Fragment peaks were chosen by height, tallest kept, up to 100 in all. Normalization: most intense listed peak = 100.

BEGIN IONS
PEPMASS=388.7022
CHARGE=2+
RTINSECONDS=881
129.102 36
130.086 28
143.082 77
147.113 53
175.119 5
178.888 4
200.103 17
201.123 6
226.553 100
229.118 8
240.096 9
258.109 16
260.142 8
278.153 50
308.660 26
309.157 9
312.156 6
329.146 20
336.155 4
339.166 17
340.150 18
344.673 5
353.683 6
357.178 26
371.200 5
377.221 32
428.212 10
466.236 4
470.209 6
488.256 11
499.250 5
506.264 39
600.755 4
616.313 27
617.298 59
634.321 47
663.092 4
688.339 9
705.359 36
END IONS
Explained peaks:
147.113	y1
278.153	y2
377.221	y3
506.264	y4
634.321	y5
705.359	y6
143.082	b2
499.250	b5
129.102	y1-H2O
130.086	y1-NH3
260.142	y2-H2O
488.256	y4-H2O
616.313	y5-H2O
617.298	y5-NH3
308.660	y5-H2O++
688.339	y6-NH3
344.673	y6-NH3++
200.103	AQ internal
201.123	EV-CO internal
229.118	EV internal
240.096	QE-H2O internal
258.109	QE internal
329.146	AQE internal
339.166	QEV-H2O internal
357.178	QEV internal
428.212	AQEV internal
Candidate: AAQEVMK - near certain
Mods: none; Elemental formula: C32H57N9O11S; Bond coverage: 6 of 6; Source protein: BMP family ABC transporter substrate-binding protein (CBS1_08005, A0ABX5QT34); Residues: 73-79; Taxon: Fervidobacterium changbaicum; Order not fixed by the main ion series: none

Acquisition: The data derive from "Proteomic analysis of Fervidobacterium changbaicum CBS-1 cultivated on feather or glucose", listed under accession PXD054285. Organism(s): Fervidobacterium changbaicum. Recorded for this sample: strain: CBS-1; genome: CP026721. Digestion of the proteins employed trypsin. Data acquired on Orbitrap Exploris 480.